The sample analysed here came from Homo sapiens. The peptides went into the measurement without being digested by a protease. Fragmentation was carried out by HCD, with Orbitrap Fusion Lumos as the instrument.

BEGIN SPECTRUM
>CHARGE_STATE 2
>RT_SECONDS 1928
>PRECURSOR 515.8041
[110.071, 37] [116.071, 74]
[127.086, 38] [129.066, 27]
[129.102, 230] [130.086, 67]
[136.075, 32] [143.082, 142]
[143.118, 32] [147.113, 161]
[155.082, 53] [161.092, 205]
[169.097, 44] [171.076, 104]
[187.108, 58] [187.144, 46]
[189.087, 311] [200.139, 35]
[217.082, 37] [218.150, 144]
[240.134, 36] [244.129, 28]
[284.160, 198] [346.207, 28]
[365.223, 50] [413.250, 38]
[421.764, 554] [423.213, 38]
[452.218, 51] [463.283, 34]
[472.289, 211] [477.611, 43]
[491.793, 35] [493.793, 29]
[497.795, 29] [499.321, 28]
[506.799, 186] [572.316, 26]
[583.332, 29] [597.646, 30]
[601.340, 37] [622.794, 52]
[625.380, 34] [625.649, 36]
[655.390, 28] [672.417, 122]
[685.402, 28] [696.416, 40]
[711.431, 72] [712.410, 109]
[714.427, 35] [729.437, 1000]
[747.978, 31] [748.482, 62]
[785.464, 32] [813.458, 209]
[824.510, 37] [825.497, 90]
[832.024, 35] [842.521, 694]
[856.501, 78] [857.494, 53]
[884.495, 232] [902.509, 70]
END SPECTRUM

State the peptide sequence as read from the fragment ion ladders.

Precursor m/z 515.8041 at 2+ works out to 1029.594 Da neutral mass.

y series (read from the C-terminus; start 19.018, water plus a proton):
y1 147.113: +128.095 = K
y2 218.150: +71.037 = A
y3 346.207: +128.057 = Q
y ion 672.417: +326.210 = a gap (residues unknown)
y ion 729.437: +57.020 = G
y ion 842.521: +113.084 = L/I
From: last y ion; to: whole peptide (MH+); difference: 188.08 = a mass that would fit G + M, or S + T

The b ions, taken from the N-terminus, build up from a proton (1.007):
b2 189.087: +188.080 = a mass that would fit G + M, or S + T
b ion 572.316: +383.229 = a gap (residues unknown)
b ion 685.402: +113.086 = L/I
b ion 813.458: +128.056 = Q
b ion 884.495: +71.037 = A
Subtracting water and the last b ion from MH+: 128.10 = K

Between the cleavages of b 572.316 and y 672.417, by the precursor mass: 213.12 = a mass that would fit G + R, or N + V

These steps get as far as <gap 188.080>LG<gap 213.12>LQAK, leaving the gaps open. Each L may be isoleucine.

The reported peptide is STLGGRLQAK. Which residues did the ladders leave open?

ST weighs 188.080, for the gap of 188.080.
GR weighs 213.123, for the gap of 213.12.
Total: 1029.593 Da calculated, 1029.594 Da from the precursor.

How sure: secure
Annotated peaks: 147.113 is y_1; 218.150 is y_2; 346.207 is y_3; 672.417 is y_6; 729.437 is y_7; 365.223 is y_7²⁺; 842.521 is y_8; 421.764 is y_8²⁺; 472.289 is y_9²⁺; 189.087 is b_2; 572.316 is b_6; 685.402 is b_7; 813.458 is b_8; 884.495 is b_9; 129.102 is y_1-H2O; 130.086 is y_1-NH3; 200.139 is y_2-H2O; 655.390 is y_6-NH3; 712.410 is y_7-NH3; 825.497 is y_8-NH3; 413.250 is y_8-NH3²⁺; 463.283 is y_9-H2O²⁺; 171.076 is b_2-H2O; 284.160 is b_3-H2O; 161.092 is a_2; 785.464 is a_8; 856.501 is a_9; 506.799 is parent-H2O²⁺